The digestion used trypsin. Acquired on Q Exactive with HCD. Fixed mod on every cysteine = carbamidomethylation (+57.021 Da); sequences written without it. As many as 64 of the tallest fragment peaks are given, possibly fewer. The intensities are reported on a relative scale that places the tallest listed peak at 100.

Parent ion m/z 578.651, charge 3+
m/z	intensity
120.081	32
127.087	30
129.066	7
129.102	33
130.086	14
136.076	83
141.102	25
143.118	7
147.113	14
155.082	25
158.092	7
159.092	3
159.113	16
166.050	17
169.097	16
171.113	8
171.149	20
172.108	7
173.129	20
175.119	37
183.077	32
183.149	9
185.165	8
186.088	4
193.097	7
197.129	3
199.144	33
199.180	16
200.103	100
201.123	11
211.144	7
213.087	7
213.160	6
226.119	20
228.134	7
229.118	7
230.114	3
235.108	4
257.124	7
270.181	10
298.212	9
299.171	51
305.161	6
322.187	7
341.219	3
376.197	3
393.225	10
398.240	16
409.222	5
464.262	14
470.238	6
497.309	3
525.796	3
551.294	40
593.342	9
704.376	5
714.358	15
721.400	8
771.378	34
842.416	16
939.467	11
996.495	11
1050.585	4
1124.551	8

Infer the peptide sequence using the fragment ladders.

Precursor m/z 578.651 at 3+ works out to 1732.931 Da neutral mass.

Series: y; read from: C-terminus; start: water plus a proton (19.018):
y1 175.119: +156.101 = R
y2 322.187: +147.068 = F
y3 393.225: +71.038 = A
y4 464.262: +71.037 = A
y5 551.294: +87.032 = S
y6 714.358: +163.064 = Y
y7 771.378: +57.020 = G
y8 842.416: +71.038 = A
y9 939.467: +97.051 = P
y10 996.495: +57.028 = G
y? 1124.551: +128.056 = a gap that could be Q, or A + G
Spacing between the final y ion and MH+: 609.39 = residues not identified by this step

For the b series, read from the N-terminus and start from a proton (1.007):
b2 200.103: +199.096 = a gap that could be A + Q
b3 299.171: +99.068 = V
b4 398.240: +99.069 = V
b5 497.309: +99.069 = V

Joining the ladders at b 497.309 and y 1124.551: 113.09 = L/I

Combined: {199.096}VVVL{128.056}GPAGYSAAFR. These steps give only the mass of each gap. Each L may be isoleucine.

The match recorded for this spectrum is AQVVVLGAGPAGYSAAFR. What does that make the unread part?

- AQ: calculated 199.096, observed 199.096
- GA: calculated 128.059, observed 128.056
Peptide mass: 1732.926 Da (calculated).

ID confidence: 99%
Fragment annotation:
  200.10 b2
  136.08 imm(Y)
  299.17 b3
  551.29 y5
  175.12 y1
  771.38 y7
  199.14 int(VV)
  183.08 b2-NH3
  120.08 imm(F)
  127.09 int(GP-CO)
  141.10 int(PA-CO)
  155.08 int(GP)
  226.12 int(AGP)
  171.15 int(VV-CO)
  398.24 b4
  169.10 int(PA)
  842.42 y8
  714.36 y6
  464.26 y4
  939.47 y9
  996.50 y10
  393.23 y3
  270.18 int(VLG)
  298.21 int(VVV)
  185.17 int(VL-CO)
  171.11 int(LG)
  1124.55 y12
  172.11 a2
  143.12 int(LG-CO)
  158.09 y1-NH3
  322.19 y2
  129.07 int(GA)
  228.13 int(QV)
  213.16 int(VL)
  305.16 y2-NH3
  470.24 y9++
  186.09 int(GAG)
  376.20 y3-NH3
  230.11 int(SAA)
  497.31 b5
  341.22 int(VLGA)